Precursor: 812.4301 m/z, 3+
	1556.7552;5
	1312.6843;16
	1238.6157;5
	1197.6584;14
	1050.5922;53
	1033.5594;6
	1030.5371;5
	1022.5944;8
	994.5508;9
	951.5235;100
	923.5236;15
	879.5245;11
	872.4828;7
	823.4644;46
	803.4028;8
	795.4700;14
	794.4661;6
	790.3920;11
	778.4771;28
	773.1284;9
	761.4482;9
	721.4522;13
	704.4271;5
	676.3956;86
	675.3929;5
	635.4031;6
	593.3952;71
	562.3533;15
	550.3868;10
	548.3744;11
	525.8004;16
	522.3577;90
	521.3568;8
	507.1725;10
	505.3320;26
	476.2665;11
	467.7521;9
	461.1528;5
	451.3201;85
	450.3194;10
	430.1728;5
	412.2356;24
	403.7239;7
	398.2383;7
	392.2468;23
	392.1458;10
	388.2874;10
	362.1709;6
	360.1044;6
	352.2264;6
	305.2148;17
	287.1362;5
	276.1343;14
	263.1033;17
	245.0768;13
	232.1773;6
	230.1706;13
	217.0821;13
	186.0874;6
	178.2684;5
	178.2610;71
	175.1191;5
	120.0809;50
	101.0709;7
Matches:
- (tmtpro)-SIGNFQVFDEDTGQAAK(tmtpro) | 99%
Modified residues: a TMTpro tag on the N-terminus and a TMTpro tag on K17
Chemical formula: C95[13C]14H169N23[15N]4O35
Calculated monoisotopic mass: 2434.2625 Da
Precursor mass error: +2.4 ppm
Explained intensity: 76%
Bond coverage: 16 of 16
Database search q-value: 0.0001
From protein: Desmoglein-2 (Dsg2, O55111)
Location: 414-430
Organism: Mus musculus
Precursor neutral mass: 2434.268 Da
Peaks accounted for: 951.5235 -> b_6; 522.3577 -> y_2; 676.3956 -> b_4; 451.3201 -> y_1; 593.3952 -> y_3; 1050.5922 -> b_7; 120.0809 -> imm(F); 823.4644 -> b_5; 778.4771 -> y_5; 505.3320 -> b_2; 392.2468 -> b_1; 305.2148 -> whole tag; 263.1033 -> internal FD; 1312.6843 -> b_9; 562.3533 -> b_3; 923.5236 -> a_6; 276.1343 -> internal FQ; 795.4700 -> a_5; 1197.6584 -> b_8; 245.0768 -> internal DE; 721.4522 -> y_4; 217.0821 -> internal DT; 879.5245 -> y_6; 507.1725 -> internal FDED; 392.1458 -> internal FDE; 994.5508 -> y_7; 761.4482 -> y_5-NH3; 1022.5944 -> a_7; 101.0709 -> imm(Q); 360.1044 -> internal DED; 362.1709 -> internal VFD; 1033.5594 -> b_7-NH3; 186.0874 -> internal GQ; 1238.6157 -> y_9; 704.4271 -> y_4-NH3; 1556.7552 -> b_11; 287.1362 -> internal TGQ; 461.1528 -> internal DEDT

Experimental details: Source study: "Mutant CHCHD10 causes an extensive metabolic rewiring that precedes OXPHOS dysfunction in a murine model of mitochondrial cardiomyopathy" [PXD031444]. The sample derives from Mus musculus. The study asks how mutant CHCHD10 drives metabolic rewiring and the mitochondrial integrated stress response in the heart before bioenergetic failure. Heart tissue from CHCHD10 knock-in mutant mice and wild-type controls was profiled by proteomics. Sample details: material: heart. The protease here was trypsin. Instrument = Orbitrap Fusion Lumos; fragmentation = HCD.